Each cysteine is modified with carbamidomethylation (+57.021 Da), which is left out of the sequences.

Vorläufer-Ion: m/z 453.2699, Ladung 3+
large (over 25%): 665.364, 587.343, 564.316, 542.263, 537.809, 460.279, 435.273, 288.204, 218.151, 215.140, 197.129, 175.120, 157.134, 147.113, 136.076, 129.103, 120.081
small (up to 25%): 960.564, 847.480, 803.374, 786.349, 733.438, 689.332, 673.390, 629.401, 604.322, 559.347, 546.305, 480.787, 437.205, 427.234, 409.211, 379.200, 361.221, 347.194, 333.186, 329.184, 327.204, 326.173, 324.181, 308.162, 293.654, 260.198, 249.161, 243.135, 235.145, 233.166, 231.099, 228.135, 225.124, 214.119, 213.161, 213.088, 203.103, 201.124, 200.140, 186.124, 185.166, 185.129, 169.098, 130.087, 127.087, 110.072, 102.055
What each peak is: 147.113 -> y1; 260.198 -> y2; 733.438 -> y6; 847.480 -> y7; 960.564 -> y8; 480.787 -> y8^2+; 537.809 -> y9^2+; 587.343 -> y10^2+; 185.129 -> b2; 129.103 -> y1-H2O; 130.087 -> y1-NH3; 665.364 -> b7-NH3; 157.134 -> a2; 327.204 -> int. LVN; 136.076 -> Imm-Y
Putative peptide: ALVNLNGRPYLK - 99%
Calculated mass: 1356.7878 Da
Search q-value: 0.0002
Residues the ladder does not order: A1-L2, G7-Y10

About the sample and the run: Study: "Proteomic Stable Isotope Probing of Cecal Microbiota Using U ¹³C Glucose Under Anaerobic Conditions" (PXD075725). Proteomic stable isotope probing was used to identify active members of mouse cecal microbiota that assimilate carbon from glucose. Cecal microbiota were incubated anaerobically in deoxygenated M9 medium with 100% U-13C glucose, and proteins were analysed by metaproteomics to measure 13C incorporation. Experimental condition: organism: mouse cecal microbiota; treatment: 100% U-13C glucose labelling; medium: deoxygenated M9 medium with 0.3 g/L sodium thioglycolate; setting: anaerobic incubation. Proteins were digested with trypsin. Fragmentation was carried out by HCD, with Orbitrap Fusion Lumos as the instrument.